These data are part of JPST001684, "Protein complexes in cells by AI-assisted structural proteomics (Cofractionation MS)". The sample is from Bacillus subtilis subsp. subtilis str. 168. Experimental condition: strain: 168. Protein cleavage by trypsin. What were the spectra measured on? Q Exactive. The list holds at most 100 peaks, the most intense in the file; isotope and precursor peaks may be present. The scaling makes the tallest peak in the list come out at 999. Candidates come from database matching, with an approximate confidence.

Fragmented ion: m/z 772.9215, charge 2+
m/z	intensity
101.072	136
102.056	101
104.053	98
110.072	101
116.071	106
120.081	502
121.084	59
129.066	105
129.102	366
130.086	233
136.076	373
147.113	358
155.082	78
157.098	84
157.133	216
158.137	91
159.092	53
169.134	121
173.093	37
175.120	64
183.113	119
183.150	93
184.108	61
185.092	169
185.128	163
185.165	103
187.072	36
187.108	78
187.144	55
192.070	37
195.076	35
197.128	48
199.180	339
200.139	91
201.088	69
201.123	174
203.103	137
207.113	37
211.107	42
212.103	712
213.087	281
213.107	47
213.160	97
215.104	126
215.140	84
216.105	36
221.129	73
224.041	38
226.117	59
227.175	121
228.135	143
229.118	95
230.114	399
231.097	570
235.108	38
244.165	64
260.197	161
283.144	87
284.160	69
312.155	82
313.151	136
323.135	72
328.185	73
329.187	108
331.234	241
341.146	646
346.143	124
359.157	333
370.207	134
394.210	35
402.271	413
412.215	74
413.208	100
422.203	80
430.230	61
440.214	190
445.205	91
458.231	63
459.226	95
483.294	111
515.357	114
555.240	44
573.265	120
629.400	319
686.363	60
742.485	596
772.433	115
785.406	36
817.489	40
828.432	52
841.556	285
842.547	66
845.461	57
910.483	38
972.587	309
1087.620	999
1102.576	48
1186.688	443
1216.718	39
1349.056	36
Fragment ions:
mz,ion
147.11,y(1)
260.20,y(2)
331.23,y(3)
402.27,y(4)
515.36,y(5)
629.40,y(6)
742.49,y(7)
841.56,y(8)
972.59,y(9)
1087.62,y(10)
1186.69,y(11)
129.07,b(2)
230.11,b(3)
359.16,b(4)
129.10,y(1)-H2O
130.09,y(1)-NH3
212.10,b(3)-H2O
341.15,b(4)-H2O
440.21,b(5)-H2O
555.24,b(6)-H2O
101.07,a(2)
155.08,int. AT-H2O
157.13,int. IA-CO
173.09,int. AT
185.13,int. IA
185.17,int. VI-CO
187.11,int. VD-CO
200.14,int. IN-CO
201.12,int. EV-CO
203.10,int. TE-CO
211.11,int. EV-H2O
213.09,int. TE-H2O
213.16,int. VI
215.10,int. VD
228.14,int. IN
229.12,int. EV
231.10,int. TE
346.14,int. VDM
370.21,int. NIAA
459.23,int. DMVI
102.06,imm E
104.05,imm M
213.11,b(3)-H2O+i
216.11,int. VD+i
Plausible peptides:
* GATEVDMVINIAALK (prob. 99%)
Calculated monoisotopic mass: 1543.8280 Da
Mass error: +0.3 ppm
From protein: Deoxyribose-phosphate aldolase (deoC, P39121)